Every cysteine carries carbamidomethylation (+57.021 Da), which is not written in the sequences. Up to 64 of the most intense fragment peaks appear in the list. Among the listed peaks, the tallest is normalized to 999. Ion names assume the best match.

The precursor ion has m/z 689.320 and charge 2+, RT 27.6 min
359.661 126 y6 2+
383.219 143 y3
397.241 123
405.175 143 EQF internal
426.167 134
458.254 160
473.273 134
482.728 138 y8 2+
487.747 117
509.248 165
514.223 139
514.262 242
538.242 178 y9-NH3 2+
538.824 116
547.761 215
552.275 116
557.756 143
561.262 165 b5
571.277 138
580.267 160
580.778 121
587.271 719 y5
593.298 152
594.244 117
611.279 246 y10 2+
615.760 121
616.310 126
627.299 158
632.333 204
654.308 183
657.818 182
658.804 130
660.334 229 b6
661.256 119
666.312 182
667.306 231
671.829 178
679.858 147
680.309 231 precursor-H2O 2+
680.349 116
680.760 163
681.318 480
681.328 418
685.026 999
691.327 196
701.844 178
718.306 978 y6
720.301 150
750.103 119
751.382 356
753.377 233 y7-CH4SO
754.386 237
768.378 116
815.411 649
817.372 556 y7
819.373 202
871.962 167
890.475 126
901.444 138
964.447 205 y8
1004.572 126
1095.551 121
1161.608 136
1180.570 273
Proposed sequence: GVEQFVMGM(+15.99)AHR, 70% / GVEQFVM(+15.99)GMAHR, 30%
Neutral mass: 1376.625 Da

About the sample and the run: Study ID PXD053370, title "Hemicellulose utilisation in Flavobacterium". The sample material stems from Flavobacterium sp. F52. Sample conditions: material: whole cells; medium: minimal A medium with glucose. The protease here was trypsin. Acquired on Orbitrap Fusion.